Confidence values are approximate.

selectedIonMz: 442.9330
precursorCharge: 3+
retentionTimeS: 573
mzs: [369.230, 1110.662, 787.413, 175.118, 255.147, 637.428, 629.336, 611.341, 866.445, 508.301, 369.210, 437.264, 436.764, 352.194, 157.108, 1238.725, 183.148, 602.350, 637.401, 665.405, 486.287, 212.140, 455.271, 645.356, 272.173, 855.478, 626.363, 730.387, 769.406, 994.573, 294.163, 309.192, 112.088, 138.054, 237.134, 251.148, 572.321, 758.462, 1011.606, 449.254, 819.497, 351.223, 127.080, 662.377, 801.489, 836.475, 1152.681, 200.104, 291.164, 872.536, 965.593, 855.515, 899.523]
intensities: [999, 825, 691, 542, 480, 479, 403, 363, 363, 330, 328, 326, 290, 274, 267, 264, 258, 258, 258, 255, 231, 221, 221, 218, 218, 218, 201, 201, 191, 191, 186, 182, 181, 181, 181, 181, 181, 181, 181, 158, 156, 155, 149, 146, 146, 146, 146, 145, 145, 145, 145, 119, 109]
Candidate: AQVRPIHRPPR
Conf.: very strong, 99%
Also possible: none
Mods: none
Elemental formula: C58H99N23O13
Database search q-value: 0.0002
Residues the ladder does not order: A1-Q2, V3-R4, P5-I6, H7-R8
Peaks accounted for:
  369.230 y3
  1110.662 y9-NH3
  175.118 y1
  255.147 y2-NH3
  508.301 y4-NH3
  437.264 p-NH3^3+
  436.764 y7^2+
  352.194 y3-NH3
  157.108 y1-H2O
  1238.725 y10-NH3
  665.405 b6
  455.271 b4
  645.356 y5-NH3
  272.173 y2
  855.478 y7-NH3
  112.088 immonium R-NH3
  251.148 internal IH
  1011.606 y8-NH3
  662.377 y5
  1152.681 b10
  200.104 b2
  872.536 y7

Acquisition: Sample details: organism: Mycobacterium bovis BCG; medium: Sauton medium; extract: SDS-PAGE gel band, in-gel trypsin digest. The protease used was trypsin. The experiment used TripleTOF 5600 as its mass spectrometer.